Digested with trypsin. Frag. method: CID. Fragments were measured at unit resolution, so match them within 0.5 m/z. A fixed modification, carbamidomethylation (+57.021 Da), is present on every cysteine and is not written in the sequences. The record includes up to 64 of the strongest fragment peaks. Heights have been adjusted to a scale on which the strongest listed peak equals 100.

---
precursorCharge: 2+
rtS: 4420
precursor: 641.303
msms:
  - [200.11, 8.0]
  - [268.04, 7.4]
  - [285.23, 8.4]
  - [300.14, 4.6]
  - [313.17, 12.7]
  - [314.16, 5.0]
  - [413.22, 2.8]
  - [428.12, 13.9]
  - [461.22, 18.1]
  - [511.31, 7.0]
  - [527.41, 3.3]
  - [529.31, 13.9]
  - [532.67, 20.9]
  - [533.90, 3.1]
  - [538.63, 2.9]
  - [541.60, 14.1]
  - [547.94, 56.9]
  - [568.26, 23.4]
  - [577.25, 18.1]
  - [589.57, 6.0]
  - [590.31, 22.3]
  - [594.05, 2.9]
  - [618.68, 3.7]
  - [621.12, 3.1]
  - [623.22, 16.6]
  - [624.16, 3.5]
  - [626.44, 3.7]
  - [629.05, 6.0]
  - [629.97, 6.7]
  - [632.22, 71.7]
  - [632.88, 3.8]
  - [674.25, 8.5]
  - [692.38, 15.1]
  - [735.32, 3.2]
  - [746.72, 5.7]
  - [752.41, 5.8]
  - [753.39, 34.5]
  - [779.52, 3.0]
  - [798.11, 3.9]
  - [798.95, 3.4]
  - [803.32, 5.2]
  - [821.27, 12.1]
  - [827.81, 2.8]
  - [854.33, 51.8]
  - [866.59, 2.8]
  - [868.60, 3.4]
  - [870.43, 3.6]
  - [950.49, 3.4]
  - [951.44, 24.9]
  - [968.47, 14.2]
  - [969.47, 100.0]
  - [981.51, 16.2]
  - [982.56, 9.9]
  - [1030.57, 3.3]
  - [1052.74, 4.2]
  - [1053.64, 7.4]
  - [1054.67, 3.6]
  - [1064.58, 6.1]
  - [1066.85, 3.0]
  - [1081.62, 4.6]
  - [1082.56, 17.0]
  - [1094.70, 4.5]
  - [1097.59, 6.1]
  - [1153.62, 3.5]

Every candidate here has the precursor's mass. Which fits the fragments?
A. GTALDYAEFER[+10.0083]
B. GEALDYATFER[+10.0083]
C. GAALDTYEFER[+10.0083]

Choose C, GAALDTYEFER[+10.0083].

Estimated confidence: very high, 99%
Identified fragments: {"b3": 200.11, "a4": 285.23, "b4": 313.17, "y2": 314.16, "b5 or y6++": 428.12, "y3": 461.22, "b6-H2O": 511.31, "b6": 529.31, "y9-H2O++": 568.26, "y9++": 577.25, "y4": 590.31, "p-H2O++": 632.22, "b7-H2O": 674.25, "b7": 692.38, "y5-H2O": 735.32, "y5": 753.39, "b8-H2O": 803.32, "b8": 821.27, "y6": 854.33, "b9-H2O": 950.49, "y7-H2O": 951.44, "b9": 968.47, "y7": 969.47, "y8-H2O": 1064.58, "y8": 1082.56, "b10": 1097.59, "y9": 1153.62}